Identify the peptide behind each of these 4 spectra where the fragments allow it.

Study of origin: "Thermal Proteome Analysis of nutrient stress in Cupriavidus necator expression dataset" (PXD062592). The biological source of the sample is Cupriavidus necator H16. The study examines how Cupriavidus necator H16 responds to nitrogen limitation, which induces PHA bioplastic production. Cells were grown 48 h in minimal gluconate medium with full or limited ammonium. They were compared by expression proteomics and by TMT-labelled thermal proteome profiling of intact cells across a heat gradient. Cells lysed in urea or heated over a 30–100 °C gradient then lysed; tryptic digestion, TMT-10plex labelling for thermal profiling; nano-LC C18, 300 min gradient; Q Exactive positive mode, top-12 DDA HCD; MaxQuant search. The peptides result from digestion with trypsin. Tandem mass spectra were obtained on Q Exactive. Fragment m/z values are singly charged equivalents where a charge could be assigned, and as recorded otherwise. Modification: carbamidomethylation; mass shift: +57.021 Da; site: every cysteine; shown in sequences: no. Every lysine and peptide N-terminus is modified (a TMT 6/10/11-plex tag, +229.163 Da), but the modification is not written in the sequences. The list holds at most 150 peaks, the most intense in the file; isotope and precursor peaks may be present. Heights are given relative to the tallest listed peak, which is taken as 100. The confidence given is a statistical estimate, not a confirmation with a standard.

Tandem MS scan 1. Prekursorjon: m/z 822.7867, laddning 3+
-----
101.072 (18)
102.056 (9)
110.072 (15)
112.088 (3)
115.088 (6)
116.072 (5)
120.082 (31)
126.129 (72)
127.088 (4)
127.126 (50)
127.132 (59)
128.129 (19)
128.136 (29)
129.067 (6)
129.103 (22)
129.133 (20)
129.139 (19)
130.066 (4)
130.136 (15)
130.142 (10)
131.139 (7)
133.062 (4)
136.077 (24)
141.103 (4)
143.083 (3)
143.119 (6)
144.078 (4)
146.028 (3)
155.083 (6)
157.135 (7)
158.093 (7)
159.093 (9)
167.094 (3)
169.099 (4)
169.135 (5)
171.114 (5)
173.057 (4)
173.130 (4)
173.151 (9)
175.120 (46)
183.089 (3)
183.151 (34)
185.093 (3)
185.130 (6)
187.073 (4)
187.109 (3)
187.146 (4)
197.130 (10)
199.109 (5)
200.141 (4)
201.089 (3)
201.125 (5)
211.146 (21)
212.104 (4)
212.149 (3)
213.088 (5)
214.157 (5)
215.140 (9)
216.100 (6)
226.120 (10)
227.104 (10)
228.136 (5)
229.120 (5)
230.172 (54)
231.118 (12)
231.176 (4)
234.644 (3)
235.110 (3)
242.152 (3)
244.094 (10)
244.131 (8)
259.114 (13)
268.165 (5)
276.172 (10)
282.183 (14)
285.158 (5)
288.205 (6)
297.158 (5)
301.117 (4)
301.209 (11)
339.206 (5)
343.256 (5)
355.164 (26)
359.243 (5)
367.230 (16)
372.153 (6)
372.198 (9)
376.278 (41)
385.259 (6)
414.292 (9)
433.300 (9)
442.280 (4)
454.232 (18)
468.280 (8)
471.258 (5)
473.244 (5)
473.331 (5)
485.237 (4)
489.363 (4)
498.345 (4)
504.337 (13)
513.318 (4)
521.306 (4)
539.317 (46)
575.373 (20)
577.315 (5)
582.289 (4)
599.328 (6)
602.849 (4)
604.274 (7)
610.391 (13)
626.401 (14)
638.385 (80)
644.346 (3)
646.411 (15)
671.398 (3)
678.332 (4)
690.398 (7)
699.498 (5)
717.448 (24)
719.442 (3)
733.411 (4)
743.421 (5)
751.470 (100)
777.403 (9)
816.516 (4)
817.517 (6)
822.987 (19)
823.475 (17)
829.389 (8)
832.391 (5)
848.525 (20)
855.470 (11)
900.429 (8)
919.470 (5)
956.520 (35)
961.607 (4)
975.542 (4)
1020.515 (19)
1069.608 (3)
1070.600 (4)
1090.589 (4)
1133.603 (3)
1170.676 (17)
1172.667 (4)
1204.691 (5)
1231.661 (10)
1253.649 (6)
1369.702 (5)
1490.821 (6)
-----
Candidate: none found

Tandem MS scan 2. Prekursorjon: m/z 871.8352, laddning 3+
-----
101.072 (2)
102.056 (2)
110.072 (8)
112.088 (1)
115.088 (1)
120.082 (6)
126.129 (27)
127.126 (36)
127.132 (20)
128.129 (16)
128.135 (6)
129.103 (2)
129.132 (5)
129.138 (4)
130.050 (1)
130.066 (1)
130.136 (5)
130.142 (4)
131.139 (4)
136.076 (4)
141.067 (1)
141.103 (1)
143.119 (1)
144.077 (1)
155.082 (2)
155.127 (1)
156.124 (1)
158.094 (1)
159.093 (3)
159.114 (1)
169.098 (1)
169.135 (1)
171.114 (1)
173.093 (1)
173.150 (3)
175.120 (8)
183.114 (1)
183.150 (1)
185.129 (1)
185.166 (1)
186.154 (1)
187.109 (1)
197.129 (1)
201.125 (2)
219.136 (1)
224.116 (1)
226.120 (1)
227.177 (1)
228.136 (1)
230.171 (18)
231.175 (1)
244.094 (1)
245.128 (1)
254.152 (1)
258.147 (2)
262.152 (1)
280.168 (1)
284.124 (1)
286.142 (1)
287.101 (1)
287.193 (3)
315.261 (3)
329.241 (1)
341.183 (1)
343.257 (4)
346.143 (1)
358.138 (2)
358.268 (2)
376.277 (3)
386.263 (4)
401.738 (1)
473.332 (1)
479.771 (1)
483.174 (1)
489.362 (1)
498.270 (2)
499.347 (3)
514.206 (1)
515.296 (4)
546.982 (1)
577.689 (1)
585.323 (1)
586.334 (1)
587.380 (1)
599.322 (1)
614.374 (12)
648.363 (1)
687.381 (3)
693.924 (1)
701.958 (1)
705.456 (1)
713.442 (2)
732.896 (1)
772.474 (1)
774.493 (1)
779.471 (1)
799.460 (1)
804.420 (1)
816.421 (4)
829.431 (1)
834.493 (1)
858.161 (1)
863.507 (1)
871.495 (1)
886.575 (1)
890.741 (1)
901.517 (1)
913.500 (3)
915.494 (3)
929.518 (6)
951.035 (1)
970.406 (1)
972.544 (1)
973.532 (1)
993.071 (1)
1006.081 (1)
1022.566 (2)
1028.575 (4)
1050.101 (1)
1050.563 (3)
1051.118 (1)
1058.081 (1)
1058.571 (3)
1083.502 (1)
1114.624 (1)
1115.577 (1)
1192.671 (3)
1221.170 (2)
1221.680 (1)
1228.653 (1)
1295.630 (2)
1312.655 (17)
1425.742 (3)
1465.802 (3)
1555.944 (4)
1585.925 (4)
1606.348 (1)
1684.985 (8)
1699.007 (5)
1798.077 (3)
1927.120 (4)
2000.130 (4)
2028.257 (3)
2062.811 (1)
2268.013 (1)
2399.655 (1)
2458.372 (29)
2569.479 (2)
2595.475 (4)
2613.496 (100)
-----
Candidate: unassigned

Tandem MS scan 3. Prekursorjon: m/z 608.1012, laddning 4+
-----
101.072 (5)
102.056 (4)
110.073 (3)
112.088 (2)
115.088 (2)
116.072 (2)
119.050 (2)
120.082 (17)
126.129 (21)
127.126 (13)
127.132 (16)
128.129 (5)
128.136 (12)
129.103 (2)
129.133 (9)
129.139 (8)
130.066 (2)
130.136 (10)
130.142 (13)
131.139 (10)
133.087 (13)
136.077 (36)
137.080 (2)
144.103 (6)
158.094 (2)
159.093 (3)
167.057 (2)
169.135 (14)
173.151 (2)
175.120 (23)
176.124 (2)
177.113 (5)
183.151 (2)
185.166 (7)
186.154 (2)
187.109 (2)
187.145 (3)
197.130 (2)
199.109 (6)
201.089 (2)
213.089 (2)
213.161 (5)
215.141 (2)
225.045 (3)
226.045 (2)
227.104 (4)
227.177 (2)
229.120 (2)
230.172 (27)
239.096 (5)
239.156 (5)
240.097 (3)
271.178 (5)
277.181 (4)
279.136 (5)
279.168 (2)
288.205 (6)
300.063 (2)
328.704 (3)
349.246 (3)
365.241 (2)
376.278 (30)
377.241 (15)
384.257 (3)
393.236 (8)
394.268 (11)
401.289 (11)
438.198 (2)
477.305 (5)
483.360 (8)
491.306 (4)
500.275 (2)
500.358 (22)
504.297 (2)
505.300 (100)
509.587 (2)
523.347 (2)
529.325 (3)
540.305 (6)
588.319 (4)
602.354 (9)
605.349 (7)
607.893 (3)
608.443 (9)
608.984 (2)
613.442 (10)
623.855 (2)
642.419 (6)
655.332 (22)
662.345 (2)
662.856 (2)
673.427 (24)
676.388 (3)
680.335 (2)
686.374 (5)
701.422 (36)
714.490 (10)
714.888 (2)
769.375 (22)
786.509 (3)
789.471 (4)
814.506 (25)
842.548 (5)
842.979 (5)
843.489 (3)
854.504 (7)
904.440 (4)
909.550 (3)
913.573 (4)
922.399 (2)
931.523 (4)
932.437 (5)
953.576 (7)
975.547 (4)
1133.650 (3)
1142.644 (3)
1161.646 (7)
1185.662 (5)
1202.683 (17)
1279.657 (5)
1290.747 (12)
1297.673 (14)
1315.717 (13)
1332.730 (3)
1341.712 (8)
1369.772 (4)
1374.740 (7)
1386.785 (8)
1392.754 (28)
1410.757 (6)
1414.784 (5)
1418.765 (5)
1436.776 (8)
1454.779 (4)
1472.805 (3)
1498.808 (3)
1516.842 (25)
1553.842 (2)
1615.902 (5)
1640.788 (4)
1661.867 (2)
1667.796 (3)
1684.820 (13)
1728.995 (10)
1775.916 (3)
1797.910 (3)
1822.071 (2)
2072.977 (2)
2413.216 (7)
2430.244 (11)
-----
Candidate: no confident match

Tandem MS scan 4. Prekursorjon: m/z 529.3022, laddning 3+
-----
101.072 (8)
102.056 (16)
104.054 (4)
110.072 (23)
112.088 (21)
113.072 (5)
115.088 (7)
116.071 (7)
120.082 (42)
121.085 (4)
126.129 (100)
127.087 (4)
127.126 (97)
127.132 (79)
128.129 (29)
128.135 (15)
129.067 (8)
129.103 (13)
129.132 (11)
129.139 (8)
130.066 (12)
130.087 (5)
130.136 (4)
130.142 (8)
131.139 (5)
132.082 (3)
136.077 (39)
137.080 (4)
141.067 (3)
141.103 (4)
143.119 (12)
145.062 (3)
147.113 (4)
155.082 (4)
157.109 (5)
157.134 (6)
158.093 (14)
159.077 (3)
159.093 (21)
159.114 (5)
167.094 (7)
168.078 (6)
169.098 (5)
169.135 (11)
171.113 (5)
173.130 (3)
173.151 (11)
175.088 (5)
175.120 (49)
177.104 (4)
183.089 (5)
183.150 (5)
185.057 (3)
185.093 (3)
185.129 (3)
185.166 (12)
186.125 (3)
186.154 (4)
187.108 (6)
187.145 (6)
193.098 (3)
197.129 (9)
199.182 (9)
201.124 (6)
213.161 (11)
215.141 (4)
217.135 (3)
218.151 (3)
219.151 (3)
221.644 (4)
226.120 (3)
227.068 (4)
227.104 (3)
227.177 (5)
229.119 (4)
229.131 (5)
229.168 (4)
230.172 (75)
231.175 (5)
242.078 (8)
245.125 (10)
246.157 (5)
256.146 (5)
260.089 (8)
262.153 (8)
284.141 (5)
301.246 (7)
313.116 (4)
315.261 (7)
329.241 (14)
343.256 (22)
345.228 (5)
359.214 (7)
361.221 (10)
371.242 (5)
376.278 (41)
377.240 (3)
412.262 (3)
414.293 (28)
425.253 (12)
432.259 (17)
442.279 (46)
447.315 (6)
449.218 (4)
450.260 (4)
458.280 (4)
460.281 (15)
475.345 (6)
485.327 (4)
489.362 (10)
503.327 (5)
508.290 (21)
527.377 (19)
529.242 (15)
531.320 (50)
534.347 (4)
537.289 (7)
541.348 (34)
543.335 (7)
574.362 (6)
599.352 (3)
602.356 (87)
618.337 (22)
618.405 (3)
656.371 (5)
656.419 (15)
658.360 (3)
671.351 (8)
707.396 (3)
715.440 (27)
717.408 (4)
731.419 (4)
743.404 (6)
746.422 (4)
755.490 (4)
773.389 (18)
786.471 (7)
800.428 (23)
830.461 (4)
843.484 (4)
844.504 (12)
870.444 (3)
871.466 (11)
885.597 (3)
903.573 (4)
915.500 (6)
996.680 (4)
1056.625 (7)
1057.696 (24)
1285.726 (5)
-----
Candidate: VMAALAGSDVPVAR
How sure: 0.99
PTMs: only the fixed ones
Explained intensity: 50%
Bonds covered: 13 of 13
From protein: Phosphotransferase family protein (H16_A1099, Q0KCN1)
Interpreted peaks:
* 126.129 = tag reporter
* 127.126 = tag reporter
* 602.356 = b4
* 127.132 = tag reporter
* 230.172 = tag ion
* 531.320 = b3
* 175.120 = y1
* 442.279 = y4
* 541.348 = y5
* 128.129 = tag reporter
* 715.440 = b5
* 800.428 = y8
* 112.088 = R-NH3 immonium
* 128.135 = tag reporter
* 460.281 = b2
* 158.093 = y1-NH3
* 329.241 = b1
* 425.253 = y4-NH3
* 129.132 = tag reporter
* 871.466 = y9
* 130.142 = tag reporter
* 129.139 = tag reporter
* 260.089 = internal-GSD
* 242.078 = internal-GSD-H2O
* 301.246 = a1
* 786.471 = b6
* 743.404 = y7
* 574.362 = a4
* 231.175 = tag ion 13C
* 656.371 = y6
* 246.157 = y2
* 229.131 = y2-NH3
* 503.327 = a3
* 131.139 = tag reporter
* 345.228 = y3
* 157.109 = y1-H2O
* 221.644 = y4++
* 104.054 = M immonium
* 130.136 = tag reporter